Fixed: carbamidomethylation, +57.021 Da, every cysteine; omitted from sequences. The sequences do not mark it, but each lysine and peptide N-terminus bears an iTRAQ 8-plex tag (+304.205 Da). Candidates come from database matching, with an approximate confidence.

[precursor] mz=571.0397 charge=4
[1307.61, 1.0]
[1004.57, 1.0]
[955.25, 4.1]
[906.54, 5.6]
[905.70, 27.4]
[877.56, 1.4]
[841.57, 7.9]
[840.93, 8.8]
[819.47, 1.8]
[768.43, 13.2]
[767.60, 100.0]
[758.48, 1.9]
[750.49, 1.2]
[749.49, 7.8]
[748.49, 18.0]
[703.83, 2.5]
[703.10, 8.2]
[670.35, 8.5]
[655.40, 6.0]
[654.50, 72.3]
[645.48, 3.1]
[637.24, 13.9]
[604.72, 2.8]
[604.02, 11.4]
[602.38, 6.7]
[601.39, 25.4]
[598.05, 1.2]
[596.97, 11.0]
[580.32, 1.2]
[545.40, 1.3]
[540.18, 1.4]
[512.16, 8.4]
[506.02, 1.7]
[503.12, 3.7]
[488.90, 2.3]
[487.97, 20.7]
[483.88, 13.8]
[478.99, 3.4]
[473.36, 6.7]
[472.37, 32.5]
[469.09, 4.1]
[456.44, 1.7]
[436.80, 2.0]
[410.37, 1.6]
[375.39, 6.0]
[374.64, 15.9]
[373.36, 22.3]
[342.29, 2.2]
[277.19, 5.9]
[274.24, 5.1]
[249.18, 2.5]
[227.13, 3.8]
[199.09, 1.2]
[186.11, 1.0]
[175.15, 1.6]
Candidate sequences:
* ERNDFPEDPEFEVVVR [99%]
Formula: C94[13C]7H153N26[15N]O33
Intensity explained: 76%
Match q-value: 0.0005
Observed mass: 2280.130 Da
Order not fixed by the main ion series: E1-D4, P6-E7, V15-R16
Ion assignments:
274.24 y2+
373.36 y3+
374.64 y6++
472.37 y4+
473.36 y4+ iso1
478.99 y8-H2O++
483.88 b5++
487.97 y8++
596.97 b7++
601.39 y5+
602.38 y5+ iso1
645.48 b8-H2O++
654.50 b8++
703.10 b9++
748.49 y6+
749.49 y6+ iso1
767.60 b10++
819.47 b4+
840.93 b11++
905.70 b12++
955.25 b13++
1307.61 b8+

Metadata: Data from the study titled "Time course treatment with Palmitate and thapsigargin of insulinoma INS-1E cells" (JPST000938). The sample derives from Rattus rattus. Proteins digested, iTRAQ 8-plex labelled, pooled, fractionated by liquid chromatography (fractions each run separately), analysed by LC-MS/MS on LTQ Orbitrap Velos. Conditions of this sample: material: INS-1E insulinoma cells; strain: INS-1E. Proteolytic enzyme: trypsin. MS/MS on LTQ Orbitrap Velos, fragmentation by CID. The fragment scans are low resolution (about ±0.5 m/z).